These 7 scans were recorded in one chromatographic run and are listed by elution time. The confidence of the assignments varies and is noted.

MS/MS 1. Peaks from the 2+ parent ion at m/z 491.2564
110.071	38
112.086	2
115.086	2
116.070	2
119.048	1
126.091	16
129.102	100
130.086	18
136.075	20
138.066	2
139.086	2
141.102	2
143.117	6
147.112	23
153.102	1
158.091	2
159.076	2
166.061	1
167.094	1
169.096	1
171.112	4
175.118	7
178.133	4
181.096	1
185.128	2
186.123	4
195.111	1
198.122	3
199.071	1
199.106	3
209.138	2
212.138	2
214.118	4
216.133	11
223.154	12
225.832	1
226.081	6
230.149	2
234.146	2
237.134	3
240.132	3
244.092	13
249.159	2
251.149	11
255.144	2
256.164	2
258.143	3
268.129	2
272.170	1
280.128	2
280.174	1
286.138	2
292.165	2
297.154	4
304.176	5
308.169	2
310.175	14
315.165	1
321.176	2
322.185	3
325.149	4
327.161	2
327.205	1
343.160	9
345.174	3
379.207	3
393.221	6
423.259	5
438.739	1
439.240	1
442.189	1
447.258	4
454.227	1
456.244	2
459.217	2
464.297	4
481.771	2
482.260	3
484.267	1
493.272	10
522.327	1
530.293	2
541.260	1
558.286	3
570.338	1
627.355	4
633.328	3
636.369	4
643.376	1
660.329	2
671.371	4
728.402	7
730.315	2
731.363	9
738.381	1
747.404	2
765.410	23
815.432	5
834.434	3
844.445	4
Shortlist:
* HLAAVEE[Carbamidomethyl]R [35%]
* HLAAVE[Carbamidomethyl]ER [30%]
Peak identities (top candidate):
110.071 imm H
112.086 imm R-17
158.091 y1-17
175.118 y1
223.154 a2
251.149 b2
304.176 b3-18
322.185 b3
393.221 b4
660.329 y5
731.363 y6
844.445 y7

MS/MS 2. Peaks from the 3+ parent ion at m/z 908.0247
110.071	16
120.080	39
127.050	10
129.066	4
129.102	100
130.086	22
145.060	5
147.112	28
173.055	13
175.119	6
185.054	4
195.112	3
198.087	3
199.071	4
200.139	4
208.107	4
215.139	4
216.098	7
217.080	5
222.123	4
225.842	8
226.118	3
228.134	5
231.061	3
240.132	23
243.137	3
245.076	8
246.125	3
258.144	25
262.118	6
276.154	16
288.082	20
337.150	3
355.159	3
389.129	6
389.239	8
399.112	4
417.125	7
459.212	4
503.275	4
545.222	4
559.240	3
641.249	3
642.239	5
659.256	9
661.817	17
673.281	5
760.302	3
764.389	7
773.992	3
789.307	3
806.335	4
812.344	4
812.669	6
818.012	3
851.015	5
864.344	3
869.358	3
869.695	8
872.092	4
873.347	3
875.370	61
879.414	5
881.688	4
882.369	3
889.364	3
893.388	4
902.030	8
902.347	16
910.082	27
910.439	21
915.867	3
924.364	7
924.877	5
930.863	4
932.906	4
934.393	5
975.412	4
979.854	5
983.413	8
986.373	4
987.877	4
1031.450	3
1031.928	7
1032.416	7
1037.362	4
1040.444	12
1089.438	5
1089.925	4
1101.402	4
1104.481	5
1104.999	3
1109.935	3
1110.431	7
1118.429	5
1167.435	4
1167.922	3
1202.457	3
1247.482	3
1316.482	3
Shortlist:
* GDDEKNTDNS[Phospho]EDSRAEDNFNLEK [90%]
Chemical formula: C104H161N32O52P; Calculated monoisotopic mass: 2721.0675 Da; Mass error: -5.6 ppm; Backbone bonds with an ion: 14 of 22
Peak identities:
120.080 imm F
129.102 y1-18
130.086 y1-17
145.060 a2
147.112 y1
173.055 b2
198.087 internal NT-18
199.071 internal TD-18
200.139 internal NL-28
216.098 internal NT
217.080 internal TD
228.134 internal NL
231.061 internal DD
243.137 y4-18^2
245.076 internal DE
258.144 y2-18
262.118 internal NF
276.154 y2
288.082 b3
389.129 a4
389.239 y3
399.112 b4-18
417.125 b4
503.275 y4
545.222 b5
641.249 b6-18
642.239 b6-17
659.256 b6
661.817 y11^2
760.302 b7
764.389 y6
873.347 b16-98^2
875.370 p-98^3
879.414 y7
902.030 p-18^3
902.347 p-17^3
915.867 y15-17^2
924.364 y15^2
930.863 b17-98^2
932.906 y16-98^2
979.854 b17^2
983.413 y17-98^2
987.877 b18-98^2
1032.416 y17^2
1040.444 y18-98^2
1089.438 y18^2
1101.402 b19-18^2
1104.481 y19-98^2
1118.429 b20-98^2
1167.435 b20^2

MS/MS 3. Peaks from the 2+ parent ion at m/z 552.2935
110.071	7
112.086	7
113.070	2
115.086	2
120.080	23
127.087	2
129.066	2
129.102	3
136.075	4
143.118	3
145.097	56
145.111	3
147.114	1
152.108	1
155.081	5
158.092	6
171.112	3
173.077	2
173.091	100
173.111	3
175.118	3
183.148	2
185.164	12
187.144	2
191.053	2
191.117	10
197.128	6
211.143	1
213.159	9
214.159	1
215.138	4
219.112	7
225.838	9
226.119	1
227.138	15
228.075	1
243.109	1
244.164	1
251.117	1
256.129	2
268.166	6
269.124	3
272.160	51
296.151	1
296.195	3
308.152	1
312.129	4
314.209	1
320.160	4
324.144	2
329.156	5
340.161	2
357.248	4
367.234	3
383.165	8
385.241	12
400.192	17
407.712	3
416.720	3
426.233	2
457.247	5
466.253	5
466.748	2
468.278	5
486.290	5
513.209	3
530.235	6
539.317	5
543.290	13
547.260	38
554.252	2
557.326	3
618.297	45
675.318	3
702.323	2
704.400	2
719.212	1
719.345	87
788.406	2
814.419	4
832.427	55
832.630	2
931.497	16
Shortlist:
* TAVLTAFAN[Ammonia-loss]GR [70%]
Peak identities:
112.086 imm R-17
120.080 imm F
143.118 internal AV-28
145.097 a2
155.081 b2-18
158.092 y1-17
171.112 internal AV
173.091 b2
175.118 y1
185.164 internal VL-28
187.144 internal LT-28
191.117 internal AF-28
197.128 internal LT-18
213.159 internal VL
215.138 internal LT
219.112 internal AF
244.164 a3
272.160 b3
296.195 internal VLT-18
312.129 y3-17
314.209 internal VLT
320.160 internal TAF
329.156 y3
357.248 a4
367.234 b4-18
383.165 y4-17
385.241 b4
400.192 y4
407.712 y8-18^2
416.720 y8^2
457.247 y9-18^2
466.253 y9^2
468.278 b5-18
486.290 b5
530.235 y5-17
539.317 b6-18
543.290 p-18^2
547.260 y5
557.326 b6
618.297 y6
702.323 y7-17
704.400 b7
719.345 y7
814.419 y8-18
832.427 y8
931.497 y9

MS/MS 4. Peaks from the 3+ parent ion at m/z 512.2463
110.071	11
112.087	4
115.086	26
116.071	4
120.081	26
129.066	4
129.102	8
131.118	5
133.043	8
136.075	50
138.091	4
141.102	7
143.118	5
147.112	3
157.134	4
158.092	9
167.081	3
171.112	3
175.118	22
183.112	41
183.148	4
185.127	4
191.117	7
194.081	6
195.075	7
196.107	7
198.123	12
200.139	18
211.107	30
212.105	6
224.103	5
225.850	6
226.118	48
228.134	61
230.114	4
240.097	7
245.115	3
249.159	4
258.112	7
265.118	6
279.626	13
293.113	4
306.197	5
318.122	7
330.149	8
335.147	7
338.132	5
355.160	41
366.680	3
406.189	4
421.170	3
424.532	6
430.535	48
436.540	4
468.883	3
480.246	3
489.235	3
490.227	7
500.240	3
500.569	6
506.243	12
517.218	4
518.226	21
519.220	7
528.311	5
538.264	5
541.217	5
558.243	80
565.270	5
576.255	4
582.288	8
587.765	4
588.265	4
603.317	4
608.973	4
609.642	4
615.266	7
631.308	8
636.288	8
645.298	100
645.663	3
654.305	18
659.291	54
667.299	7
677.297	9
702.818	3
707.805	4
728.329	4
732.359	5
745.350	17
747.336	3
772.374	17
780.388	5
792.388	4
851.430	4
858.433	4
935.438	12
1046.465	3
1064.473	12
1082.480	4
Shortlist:
* LNPQEYLTST[Dehydrated]AC[Carbamidomethyl]R [65%]
* LNPQEYLTS[Dehydrated]TAC[Carbamidomethyl]R [20%]
Peak identities (top candidate):
112.087 imm R-17
133.043 imm C(cam)
136.075 imm Y
158.092 y1-17
175.118 y1
198.123 internal PQ-28
200.139 a2
211.107 b2-17
226.118 internal PQ
228.134 b2
245.115 y4^2
265.118 internal EY-28
279.626 y5-18^2
293.113 internal EY
318.122 y2-17
330.149 y6-18^2
335.147 y2
355.160 internal PQE
406.189 y3
421.170 internal QEY
436.540 y11^3
506.243 p-18^3
518.226 internal PQEY
558.243 y5-18
576.255 y5
582.288 b5
631.308 internal PQEYL
645.298 y11-18^2
654.305 y11^2
659.291 y6-18
677.297 y6
702.818 y12-17^2
728.329 b6-17
732.359 internal PQEYLT
745.350 b6
772.374 y7-18
858.433 b7
935.438 y8-18
1064.473 y9-18

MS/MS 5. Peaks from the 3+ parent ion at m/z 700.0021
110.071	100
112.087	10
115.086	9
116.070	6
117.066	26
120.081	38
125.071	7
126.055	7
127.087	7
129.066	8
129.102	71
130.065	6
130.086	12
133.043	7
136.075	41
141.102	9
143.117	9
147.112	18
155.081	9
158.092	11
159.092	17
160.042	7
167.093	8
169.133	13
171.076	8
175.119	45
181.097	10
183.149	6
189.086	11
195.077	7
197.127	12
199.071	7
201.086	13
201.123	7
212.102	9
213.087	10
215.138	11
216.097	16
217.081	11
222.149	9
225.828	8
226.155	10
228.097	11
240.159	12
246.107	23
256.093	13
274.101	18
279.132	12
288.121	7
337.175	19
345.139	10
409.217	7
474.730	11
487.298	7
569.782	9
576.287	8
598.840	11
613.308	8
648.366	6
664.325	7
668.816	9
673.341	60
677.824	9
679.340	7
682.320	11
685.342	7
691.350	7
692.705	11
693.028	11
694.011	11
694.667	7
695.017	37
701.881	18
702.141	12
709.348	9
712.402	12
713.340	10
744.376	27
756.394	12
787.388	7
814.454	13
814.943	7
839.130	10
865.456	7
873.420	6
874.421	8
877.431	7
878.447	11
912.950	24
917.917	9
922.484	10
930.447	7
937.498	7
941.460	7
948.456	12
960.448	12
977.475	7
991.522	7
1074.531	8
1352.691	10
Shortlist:
* [Carbamidomethyl]-SEASLHPVLM[Oxidation]SEAPWNTR [85%]
Chemical formula: C90H140N26O30S; Calculated monoisotopic mass: 2096.9949 Da; Mass error: -5.0 ppm; Backbone bonds with an ion: 12 of 17
Peak identities:
110.071 imm H
112.087 imm R-17
117.066 a1
158.092 y1-17
159.092 imm W
175.119 y1
246.107 a2
256.093 b2-18
274.101 b2
288.121 internal EAS
337.175 y5^2
345.139 b3
409.217 internal ASLH
569.782 b10^2
576.287 y4
613.308 b11^2
668.816 b12-18^2
673.341 y5
677.824 b12^2
682.320 b6
694.011 p-18^3
713.340 b13^2
744.376 y6
873.420 y7
877.431 y15^2
878.447 b8
912.950 y16^2
960.448 y8
977.475 y17^2
991.522 b9
1352.691 y12-64

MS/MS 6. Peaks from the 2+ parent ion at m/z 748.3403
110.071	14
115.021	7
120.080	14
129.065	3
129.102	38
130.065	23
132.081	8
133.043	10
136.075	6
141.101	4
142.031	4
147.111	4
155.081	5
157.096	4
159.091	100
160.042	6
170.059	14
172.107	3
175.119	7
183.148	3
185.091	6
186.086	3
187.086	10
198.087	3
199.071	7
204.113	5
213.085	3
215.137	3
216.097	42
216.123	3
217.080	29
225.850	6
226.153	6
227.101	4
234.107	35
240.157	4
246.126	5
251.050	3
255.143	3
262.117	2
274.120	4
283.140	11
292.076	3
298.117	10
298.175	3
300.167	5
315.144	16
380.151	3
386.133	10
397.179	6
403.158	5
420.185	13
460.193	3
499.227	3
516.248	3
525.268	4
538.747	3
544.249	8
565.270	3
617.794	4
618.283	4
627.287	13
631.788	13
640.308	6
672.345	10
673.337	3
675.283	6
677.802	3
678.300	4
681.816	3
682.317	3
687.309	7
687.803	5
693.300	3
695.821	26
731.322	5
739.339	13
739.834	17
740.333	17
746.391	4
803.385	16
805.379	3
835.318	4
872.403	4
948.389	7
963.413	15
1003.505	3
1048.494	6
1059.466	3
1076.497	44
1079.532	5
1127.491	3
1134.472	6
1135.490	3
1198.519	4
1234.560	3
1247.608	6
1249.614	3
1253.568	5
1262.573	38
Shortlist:
* KPGQNFMC[Carbamidomethyl]LWQS [99%]
Chemical formula: C66H98N18O18S2; Calculated monoisotopic mass: 1494.6748 Da; Mass error: -5.8 ppm; Backbone bonds with an ion: 8 of 11
Peak identities:
120.080 imm F
133.043 imm C(cam)
155.081 internal PG
159.091 imm W
186.086 internal GQ
216.097 y2-18
217.080 y2-17
226.153 b2
234.107 y2
246.126 internal C[Carbamidomethyl]L-28
262.117 internal NF
274.120 internal C[Carbamidomethyl]L
283.140 internal PGQ
292.076 internal MC[Carbamidomethyl]
300.167 internal LW
315.144 internal WQ
397.179 internal PGQN
403.158 y3-17
420.185 y3
516.248 y4-17
525.268 b5
538.747 b9^2
544.249 internal PGQNF
631.788 b10^2
672.345 b6
675.283 y5-18
687.309 b11-17^2
693.300 y5
695.821 b11^2
739.339 p-18^2
739.834 p-17^2
740.333 p-17^2 13C
803.385 b7
963.413 b8
1048.494 a9
1059.466 b9-17
1076.497 b9
1262.573 b10

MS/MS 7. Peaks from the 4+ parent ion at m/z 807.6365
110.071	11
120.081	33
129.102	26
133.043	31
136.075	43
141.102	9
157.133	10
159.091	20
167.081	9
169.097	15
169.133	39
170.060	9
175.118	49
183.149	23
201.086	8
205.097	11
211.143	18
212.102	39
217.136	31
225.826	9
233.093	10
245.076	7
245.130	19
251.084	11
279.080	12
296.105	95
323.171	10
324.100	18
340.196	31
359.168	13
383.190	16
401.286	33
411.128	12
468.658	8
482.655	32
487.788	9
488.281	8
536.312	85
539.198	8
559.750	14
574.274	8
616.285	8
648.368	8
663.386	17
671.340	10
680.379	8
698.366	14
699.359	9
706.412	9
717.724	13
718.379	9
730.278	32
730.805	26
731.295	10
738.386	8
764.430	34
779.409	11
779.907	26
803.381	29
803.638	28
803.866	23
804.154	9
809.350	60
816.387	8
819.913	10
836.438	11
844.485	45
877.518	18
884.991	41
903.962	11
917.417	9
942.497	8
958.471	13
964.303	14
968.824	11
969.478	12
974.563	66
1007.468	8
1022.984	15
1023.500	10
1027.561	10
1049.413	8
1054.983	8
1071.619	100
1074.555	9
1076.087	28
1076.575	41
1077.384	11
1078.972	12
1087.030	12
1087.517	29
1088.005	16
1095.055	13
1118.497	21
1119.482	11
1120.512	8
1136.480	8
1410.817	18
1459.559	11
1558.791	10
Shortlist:
* C[Carbamidomethyl]YSDSLAEIPAVDPNFPNKPPLTFDIIR, carrying a calcium ion in place of two protons (+37.947 Da) at an undetermined site [90%]
Peak identities:
120.081 imm F
133.043 a1
136.075 imm Y
141.102 internal PA-28
169.097 internal PA
175.118 y1
183.149 internal IP-28
201.086 internal AE
211.143 internal IP
212.102 internal PN
245.130 internal FP
296.105 a2
324.100 b2
340.196 internal PNK
359.168 internal PNF
383.190 internal PAVD
401.286 y3
411.128 b3
487.788 y8^2
536.312 y9^2
648.368 y11-18^2
663.386 y5
671.340 internal PPLTFD
698.366 internal PNFPNK
717.724 y19^3
764.430 y6
803.381 p-17^4
803.638 p-17^4 13C
877.518 y7
884.991 y15^2
942.497 y16^2
964.303 b8
968.824 y26^3
974.563 y8
1027.561 y18^2
1071.619 y9
1076.087 y19^2
1077.384 b9
1078.972 b19^2
1118.497 b20-18^2
1410.817 y12
1459.559 b13

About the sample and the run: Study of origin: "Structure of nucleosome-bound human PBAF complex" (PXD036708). The sample comes from Homo sapiens. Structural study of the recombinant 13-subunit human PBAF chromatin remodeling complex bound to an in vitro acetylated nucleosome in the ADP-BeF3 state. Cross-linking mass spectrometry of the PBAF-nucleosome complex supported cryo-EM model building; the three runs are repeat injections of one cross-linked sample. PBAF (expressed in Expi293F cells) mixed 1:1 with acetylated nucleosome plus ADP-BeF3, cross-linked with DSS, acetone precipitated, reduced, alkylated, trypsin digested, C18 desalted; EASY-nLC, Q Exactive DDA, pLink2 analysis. Experimental condition: strain: Expi293F; material: purified recombinant PBAF complex bound to acetylated nucleosome; treatment: DSS cross-linking with ADP-BeF3. Digest: trypsin. Acquisition: HCD on Q Exactive.